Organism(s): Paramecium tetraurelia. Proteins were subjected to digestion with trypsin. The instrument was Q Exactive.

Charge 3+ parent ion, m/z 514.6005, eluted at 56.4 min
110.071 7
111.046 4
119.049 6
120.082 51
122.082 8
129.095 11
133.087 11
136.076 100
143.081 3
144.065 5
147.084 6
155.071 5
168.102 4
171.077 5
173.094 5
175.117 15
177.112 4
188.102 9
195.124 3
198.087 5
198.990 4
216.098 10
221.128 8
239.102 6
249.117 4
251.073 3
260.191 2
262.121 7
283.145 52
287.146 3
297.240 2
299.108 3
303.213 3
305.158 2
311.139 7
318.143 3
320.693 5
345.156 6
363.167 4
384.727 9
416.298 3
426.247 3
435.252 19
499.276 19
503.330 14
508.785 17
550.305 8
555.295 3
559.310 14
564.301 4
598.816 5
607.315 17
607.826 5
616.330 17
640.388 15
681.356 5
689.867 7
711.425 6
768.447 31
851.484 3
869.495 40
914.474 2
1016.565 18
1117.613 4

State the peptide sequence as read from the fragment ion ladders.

A precursor at m/z 514.6005 with charge 3+ means a neutral mass of 1540.780 Da.

y ladder as read from the C-terminus, with water plus a proton (19.018) as the base:
y1 175.117: +156.099 = R
y2 303.213: +128.096 = K
y3 416.298: +113.085 = L/I
y4 503.330: +87.032 = S
y5 640.388: +137.058 = H
y6 711.425: +71.037 = A
y7 768.447: +57.022 = G
y8 869.495: +101.048 = T
y9 1016.565: +147.070 = F
y10 1117.613: +101.048 = T
Difference between MH+ and the last y ion: 424.17 = a stretch of undetermined residues

Sequence with mass gaps: [424.17]TFTGAHSLKR. L is written for L/I.

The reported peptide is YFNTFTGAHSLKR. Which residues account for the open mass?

424.17 Da is YFN, whose residues add up to 424.175.
Its calculated mass is 1540.779 Da, and the precursor gives 1540.780.

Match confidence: 99%
Fragment matches: imm Y (136.076) | a2 (283.145) | imm F (120.082) | y8 (869.495) | y7 (768.447) | y8++ (435.252) | y9 (1016.565) | y11++ (616.330) | y9++ (508.785) | y5 (640.388) | y1 (175.117) | y10++ (559.310) | y4 (503.330) | internal NT (216.098) | y7++ (384.727) | internal NT-CO (188.102) | y10-H2O++ (550.305) | b2 (311.139) | y12++ (689.867) | internal FN (262.121) | imm H (110.071) | internal FNT-H2O (345.156) | y6 (711.425) | y12-NH3++ (681.356) | internal NT-H2O (198.087) | internal FNT (363.167) | y10 (1117.613) | y3 (416.298) | y8-H2O++ (426.247) | y8-H2O (851.484) | y2 (303.213)